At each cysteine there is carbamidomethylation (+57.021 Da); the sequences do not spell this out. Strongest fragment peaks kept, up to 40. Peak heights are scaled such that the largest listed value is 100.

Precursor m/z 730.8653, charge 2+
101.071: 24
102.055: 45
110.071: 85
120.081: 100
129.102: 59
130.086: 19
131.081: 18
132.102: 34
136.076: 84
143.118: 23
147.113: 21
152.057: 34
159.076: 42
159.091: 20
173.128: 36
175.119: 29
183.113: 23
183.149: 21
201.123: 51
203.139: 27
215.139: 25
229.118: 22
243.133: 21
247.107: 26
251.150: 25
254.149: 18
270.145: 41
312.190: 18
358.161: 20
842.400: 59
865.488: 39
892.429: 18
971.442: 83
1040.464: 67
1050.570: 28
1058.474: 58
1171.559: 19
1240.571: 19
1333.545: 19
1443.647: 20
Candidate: RAEDQELESLSAI
Probability: 0.99
PTMs: none
Calculated monoisotopic mass: 1459.7155 Da
Precursor mass error: +0.4 ppm
Organism: Mus musculus
Measured neutral mass: 1459.716 Da
Cleavage: one end was not made by the enzyme
Fragment annotation:
971.44	b8
1040.46	b9-H2O
842.40	b7
1058.47	b9
102.06	imm(E)
132.10	y1
203.14	y2
101.07	imm(Q)
1240.57	b11-H2O
1171.56	b10

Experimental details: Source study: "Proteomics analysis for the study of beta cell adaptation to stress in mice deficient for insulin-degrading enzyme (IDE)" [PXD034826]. organism=Mus musculus. Conditions of this sample: strain: NOD; material: pancreatic islets. The peptides come from proteins digested with trypsin. Spectrometer: timsTOF. The peak lists were processed by MaxQuant, which moves fragments of known charge to their 1+ m/z.